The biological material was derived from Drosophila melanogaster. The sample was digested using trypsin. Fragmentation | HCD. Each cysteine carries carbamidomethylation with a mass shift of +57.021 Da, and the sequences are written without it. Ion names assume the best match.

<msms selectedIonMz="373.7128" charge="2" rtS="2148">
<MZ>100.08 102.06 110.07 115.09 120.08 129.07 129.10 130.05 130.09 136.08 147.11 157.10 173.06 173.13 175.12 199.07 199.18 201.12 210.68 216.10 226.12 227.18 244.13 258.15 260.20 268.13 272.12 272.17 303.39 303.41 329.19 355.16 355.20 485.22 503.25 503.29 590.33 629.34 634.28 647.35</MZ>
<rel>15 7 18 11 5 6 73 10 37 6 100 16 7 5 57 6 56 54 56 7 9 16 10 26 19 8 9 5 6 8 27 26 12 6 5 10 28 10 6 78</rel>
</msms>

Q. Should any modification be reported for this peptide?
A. No.

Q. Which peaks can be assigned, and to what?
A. y1 +R (175.12), y4 +QTV (503.29), y5 +S (590.33), y6 +G (647.35), b2 +VG (157.10), b3 +S (244.13), y6-H2O (629.34), b3-H2O (226.12), b4-NH3 (355.16), a2 (129.10)

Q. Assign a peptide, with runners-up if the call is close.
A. VGSQTVR (90%)

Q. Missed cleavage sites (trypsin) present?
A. No.